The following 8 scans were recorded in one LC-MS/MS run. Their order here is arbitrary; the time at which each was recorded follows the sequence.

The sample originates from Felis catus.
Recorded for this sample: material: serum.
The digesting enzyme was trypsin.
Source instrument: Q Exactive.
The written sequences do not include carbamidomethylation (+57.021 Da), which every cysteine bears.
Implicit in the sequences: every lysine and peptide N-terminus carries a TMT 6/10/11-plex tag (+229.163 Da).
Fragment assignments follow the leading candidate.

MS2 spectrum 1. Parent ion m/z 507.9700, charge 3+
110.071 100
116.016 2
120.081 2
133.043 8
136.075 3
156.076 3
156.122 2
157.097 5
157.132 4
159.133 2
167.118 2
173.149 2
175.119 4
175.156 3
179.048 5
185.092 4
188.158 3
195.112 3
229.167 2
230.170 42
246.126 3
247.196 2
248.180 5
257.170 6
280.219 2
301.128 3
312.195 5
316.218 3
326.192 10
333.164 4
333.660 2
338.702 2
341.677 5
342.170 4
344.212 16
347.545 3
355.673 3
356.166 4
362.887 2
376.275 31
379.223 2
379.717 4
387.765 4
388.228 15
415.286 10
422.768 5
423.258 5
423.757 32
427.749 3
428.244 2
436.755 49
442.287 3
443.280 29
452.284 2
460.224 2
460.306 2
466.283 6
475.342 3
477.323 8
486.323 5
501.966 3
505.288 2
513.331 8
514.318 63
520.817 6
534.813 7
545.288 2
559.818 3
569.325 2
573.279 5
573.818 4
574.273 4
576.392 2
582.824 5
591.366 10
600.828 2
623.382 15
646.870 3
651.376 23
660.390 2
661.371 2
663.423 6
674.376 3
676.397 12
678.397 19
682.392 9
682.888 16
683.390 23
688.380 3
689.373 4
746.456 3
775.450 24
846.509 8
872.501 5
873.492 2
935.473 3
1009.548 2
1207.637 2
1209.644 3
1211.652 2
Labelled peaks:
110.07,immonium H
230.17,intact tag
423.76,b(4)++
376.28,y(1)+
676.40,y(3)+
513.33,y(2)+
846.51,b(4)+
257.17,y(2)++
573.82,b(6)++
935.47,y(6)+
501.97,p-H2O+++
136.08,immonium Y
505.29,b(5)++
338.70,y(3)++
Rank 1: KGSDYHK
ID confidence: very likely, 85%
Next best: something unlisted, long shot, 15%
RT (min): 42.8

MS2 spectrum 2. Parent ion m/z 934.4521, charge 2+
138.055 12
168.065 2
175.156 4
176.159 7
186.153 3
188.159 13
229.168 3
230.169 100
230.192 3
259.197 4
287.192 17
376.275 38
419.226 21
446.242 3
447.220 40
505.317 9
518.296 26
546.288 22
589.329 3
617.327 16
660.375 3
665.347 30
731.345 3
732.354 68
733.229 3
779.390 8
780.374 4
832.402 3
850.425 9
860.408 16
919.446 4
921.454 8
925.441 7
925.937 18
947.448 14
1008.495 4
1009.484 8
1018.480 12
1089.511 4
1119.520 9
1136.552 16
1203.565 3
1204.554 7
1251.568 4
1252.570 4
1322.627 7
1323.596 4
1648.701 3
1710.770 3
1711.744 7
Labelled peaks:
230.17,intact tag
732.35,b(5)+
447.22,b(2)+
376.28,y(1)+
665.35,y(3)+
518.30,a(3)+
546.29,b(3)+
419.23,a(2)+
925.94,p-NH3++
287.19,b(1)+
617.33,b(4)+
860.41,b(6)+
1136.55,y(8)+
947.45,b(7)+
1018.48,b(8)+
850.43,y(5)+
505.32,y(2)+
1119.52,y(8)-NH3+
921.45,y(6)+
779.39,y(4)+
925.44,p-H2O++
1322.63,y(10)+
1008.50,y(7)+
1252.57,y(9)+ 13C
259.20,a(1)+
919.45,a(7)+
1251.57,y(9)+
1089.51,b(9)+
1203.57,b(10)+
589.33,a(4)+
Rank 1: GCVADQSAANCEK
ID confidence: near certain, 99%
RT (min): 52.9

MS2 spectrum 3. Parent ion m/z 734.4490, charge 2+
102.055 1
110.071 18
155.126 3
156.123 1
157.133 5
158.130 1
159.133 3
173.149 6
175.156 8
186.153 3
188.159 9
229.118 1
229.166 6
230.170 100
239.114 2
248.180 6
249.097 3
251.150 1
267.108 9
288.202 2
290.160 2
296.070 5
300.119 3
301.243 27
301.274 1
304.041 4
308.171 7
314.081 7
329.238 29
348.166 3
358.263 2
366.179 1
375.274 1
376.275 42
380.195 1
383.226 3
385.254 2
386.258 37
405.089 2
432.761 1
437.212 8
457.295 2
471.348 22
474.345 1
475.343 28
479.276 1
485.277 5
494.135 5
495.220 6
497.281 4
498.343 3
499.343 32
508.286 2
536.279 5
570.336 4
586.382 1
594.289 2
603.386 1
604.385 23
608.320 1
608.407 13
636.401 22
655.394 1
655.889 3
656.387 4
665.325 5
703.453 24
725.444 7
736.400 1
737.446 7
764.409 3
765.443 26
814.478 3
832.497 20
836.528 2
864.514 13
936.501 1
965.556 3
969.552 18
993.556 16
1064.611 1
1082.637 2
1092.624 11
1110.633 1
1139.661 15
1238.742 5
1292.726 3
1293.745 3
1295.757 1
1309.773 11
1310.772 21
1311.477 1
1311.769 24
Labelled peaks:
230.17,intact tag
376.28,y(1)+
386.26,b(2)+
499.34,b(3)+
329.24,b(1)+
475.34,y(2)+
301.24,a(1)+
765.44,b(5)+
703.45,y(4)+
604.39,y(3)+
471.35,a(3)+
636.40,b(4)+
832.50,y(5)+
969.55,y(6)+
110.07,immonium H
993.56,b(7)+
1139.66,y(8)+
608.41,a(4)+
864.51,b(6)+
1092.62,b(8)+
267.11,int(HE)
437.21,int(GLHE)
308.17,int(GLH)
737.45,a(5)+
725.44,p-H2O++
495.22,int(HEVE)
485.28,y(6)++
570.34,y(8)++
497.28,b(7)++
383.23,b(5)++
348.17,int(HEV-H2O)
814.48,y(5)-H2O+
965.56,a(7)+
249.10,int(HE-H2O)
239.11,int(HE-CO)
1082.64,y(7)+
358.26,a(2)+
251.15,int(LH)
432.76,b(6)++
366.18,int(HEV)
229.12,int(EV)
102.06,immonium E
Rank 1: VGLHEVEVK
ID confidence: near certain, 99%
RT (min): 61.5

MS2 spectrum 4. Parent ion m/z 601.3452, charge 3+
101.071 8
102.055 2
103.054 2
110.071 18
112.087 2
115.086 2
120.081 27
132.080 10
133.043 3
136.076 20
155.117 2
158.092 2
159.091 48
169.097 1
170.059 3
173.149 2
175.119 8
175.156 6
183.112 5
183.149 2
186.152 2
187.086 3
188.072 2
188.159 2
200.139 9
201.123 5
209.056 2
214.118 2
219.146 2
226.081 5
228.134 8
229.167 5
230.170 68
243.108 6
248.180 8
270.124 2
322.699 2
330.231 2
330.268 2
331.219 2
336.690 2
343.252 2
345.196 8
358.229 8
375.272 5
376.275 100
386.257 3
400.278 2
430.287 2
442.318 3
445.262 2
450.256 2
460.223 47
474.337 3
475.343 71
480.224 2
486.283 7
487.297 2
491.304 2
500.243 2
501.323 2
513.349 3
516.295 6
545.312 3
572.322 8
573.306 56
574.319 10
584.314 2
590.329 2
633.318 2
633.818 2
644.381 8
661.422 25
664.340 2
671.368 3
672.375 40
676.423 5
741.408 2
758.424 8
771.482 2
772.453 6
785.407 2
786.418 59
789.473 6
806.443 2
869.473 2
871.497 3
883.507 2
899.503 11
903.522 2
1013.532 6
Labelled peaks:
376.28,y(1)+
475.34,y(2)+
230.17,intact tag
786.42,b(5)+
573.31,b(3)+
159.09,immonium W
460.22,b(2)+
672.38,b(4)+
661.42,y(3)+
899.50,b(6)+
200.14,int(NI-CO)
644.38,a(4)+
758.42,a(5)+
101.07,immonium Q
228.13,int(NI)
345.20,b(1)+
789.47,y(4)+
243.11,int(NQ)
772.45,y(4)-NH3+
545.31,a(3)+
903.52,y(5)+
214.12,int(VN)
331.22,y(3)++
322.70,y(3)-NH3++
Rank 1: DDLVNINQWVK
ID confidence: near certain, 99%
RT (min): 90.2

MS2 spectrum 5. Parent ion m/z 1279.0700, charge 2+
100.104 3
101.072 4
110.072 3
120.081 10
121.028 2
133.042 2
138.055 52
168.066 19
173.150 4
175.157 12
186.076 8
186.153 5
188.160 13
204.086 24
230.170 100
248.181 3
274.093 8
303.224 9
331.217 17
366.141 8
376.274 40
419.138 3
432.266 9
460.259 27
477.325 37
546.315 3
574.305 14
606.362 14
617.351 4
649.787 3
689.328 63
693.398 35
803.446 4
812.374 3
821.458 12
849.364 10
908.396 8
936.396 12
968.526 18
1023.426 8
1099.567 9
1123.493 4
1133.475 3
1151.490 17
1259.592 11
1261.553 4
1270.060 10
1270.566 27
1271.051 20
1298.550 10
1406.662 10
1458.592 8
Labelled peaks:
230.17,intact tag
689.33,b(4)+
376.27,y(1)+
477.33,y(2)+
693.40,y(4)+
1270.57,p-NH3++
460.26,b(2)+
968.53,y(6)+
331.22,b(1)+
1151.49,b(8)+
574.31,b(3)+
606.36,y(3)+
821.46,y(5)+
936.40,b(6)+
1259.59,y(8)+
1406.66,y(9)+
849.36,b(5)+
1270.06,p-H2O++
1298.55,b(9)+
120.08,immonium F
303.22,a(1)+
432.27,a(2)+
1099.57,y(7)+
1023.43,b(7)+
908.40,a(6)+
1458.59,b(10)+
101.07,immonium Q
803.45,y(5)-H2O+
1123.49,a(8)+
1133.48,b(8)-H2O+
546.32,a(3)+
133.04,immonium C(cam)
Rank 1: TENDCSSQFCMFQSETK
ID confidence: near certain, 99%
RT (min): 75.6

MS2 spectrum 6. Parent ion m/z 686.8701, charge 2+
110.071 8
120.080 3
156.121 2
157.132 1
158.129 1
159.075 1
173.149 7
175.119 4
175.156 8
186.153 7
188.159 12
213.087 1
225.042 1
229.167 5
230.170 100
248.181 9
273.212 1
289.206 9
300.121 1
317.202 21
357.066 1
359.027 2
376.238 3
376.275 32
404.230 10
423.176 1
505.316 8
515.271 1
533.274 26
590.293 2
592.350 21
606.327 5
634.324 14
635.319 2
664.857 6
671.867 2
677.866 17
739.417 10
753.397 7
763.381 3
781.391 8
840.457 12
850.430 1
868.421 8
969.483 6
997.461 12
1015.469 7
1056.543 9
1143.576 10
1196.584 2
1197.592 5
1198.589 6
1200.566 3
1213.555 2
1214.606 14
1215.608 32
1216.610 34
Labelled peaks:
230.17,intact tag
376.28,y(1)+
533.27,b(3)+
592.35,y(3)+
317.20,b(1)+
677.87,p-H2O++
634.32,b(4)+
840.46,y(5)+
997.46,b(7)+
739.42,y(4)+
404.23,b(2)+
1056.54,y(7)+
289.21,a(1)+
781.39,b(5)+
868.42,b(6)+
505.32,y(2)+
753.40,a(5)+
606.33,a(4)+
763.38,b(5)-H2O+
120.08,immonium F
376.24,a(2)+
515.27,b(3)-H2O+
Rank 1: SSETFSEK
ID confidence: near certain, 99%
RT (min): 54.8

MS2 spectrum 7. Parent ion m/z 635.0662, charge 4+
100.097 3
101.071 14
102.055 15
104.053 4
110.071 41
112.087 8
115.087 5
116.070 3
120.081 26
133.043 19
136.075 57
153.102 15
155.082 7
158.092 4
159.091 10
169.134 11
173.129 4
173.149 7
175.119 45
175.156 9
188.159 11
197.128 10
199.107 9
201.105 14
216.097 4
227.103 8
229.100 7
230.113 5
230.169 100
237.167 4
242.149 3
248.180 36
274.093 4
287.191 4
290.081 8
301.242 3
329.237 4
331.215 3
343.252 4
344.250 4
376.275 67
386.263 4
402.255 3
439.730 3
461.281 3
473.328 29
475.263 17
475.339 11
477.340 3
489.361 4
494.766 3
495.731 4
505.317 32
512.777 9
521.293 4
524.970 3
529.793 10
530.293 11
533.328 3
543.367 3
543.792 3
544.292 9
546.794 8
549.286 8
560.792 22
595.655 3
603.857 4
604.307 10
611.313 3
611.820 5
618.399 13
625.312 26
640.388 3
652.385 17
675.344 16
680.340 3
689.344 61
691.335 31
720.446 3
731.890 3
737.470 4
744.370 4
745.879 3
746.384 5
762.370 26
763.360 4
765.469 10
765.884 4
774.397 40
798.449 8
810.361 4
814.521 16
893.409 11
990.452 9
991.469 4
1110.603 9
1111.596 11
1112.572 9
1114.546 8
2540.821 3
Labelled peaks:
230.17,intact tag
689.34,b(9)++
136.08,immonium Y
175.12,y(1)+
774.40,b(11)++
691.34,y(6)+
625.31,b(8)++
762.37,y(7)+
560.79,b(7)++
475.26,y(4)+
102.06,immonium E
101.07,immonium Q
893.41,y(8)+
604.31,y(5)+
990.45,y(9)+
112.09,immonium R-NH3
746.38,b(10)++ 13C
104.05,immonium M
158.09,y(1)-NH3+
495.73,y(9)++
765.88,b(11)-NH3++
744.37,y(7)-H2O+
745.88,b(10)++
680.34,b(9)-H2O++
439.73,b(5)++
Rank 1: AYREELEEQLGPMASETQAR
ID confidence: near certain, 99%
RT (min): 72.7

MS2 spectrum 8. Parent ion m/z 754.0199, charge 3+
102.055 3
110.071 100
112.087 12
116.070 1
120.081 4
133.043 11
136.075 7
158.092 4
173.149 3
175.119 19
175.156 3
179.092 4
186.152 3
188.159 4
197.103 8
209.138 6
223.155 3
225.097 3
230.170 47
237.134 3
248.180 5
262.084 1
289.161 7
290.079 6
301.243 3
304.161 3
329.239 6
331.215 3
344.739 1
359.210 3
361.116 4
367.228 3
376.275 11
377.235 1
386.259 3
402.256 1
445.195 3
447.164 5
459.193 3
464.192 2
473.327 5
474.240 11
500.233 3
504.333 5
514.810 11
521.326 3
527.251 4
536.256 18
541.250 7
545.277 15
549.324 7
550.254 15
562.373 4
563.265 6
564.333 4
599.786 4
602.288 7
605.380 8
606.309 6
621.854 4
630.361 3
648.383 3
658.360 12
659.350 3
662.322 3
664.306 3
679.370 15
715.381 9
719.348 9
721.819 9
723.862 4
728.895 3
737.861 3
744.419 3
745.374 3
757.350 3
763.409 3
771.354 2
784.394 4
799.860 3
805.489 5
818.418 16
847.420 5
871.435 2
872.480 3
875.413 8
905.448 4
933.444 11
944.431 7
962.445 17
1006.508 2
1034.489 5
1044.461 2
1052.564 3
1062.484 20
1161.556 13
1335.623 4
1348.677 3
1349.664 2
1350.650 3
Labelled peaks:
110.07,immonium H
230.17,intact tag
1062.48,y(9)+
175.12,y(1)+
962.45,b(7)+
818.42,y(7)+
550.25,b(8)++
545.28,b(3)+
1161.56,y(10)+
658.36,b(4)+
112.09,immonium R-NH3
133.04,immonium C(cam)
474.24,b(2)+
933.44,y(8)+
719.35,y(6)+
721.82,b(11)++
715.38,b(5)+
875.41,b(6)+
197.10,int(SH-CO)
541.25,b(8)-H2O++
944.43,b(7)-H2O+
209.14,int(HV-CO)
563.27,y(4)+
290.08,int(CE)
847.42,a(6)+
447.16,y(3)-NH3+
158.09,y(1)-NH3+
599.79,b(9)++
331.22,a(1)+
662.32,y(5)+
225.10,int(SH)
664.31,b(10)++
630.36,a(4)+
304.16,y(2)+
359.21,b(1)+
102.06,immonium E
799.86,b(13)++
237.13,int(HV)
771.35,b(12)++
464.19,y(3)+
262.08,int(CE-CO)
Rank 1: EDAIGCSHVEDVGVVCER
ID confidence: near certain, 99%
RT (min): 62.8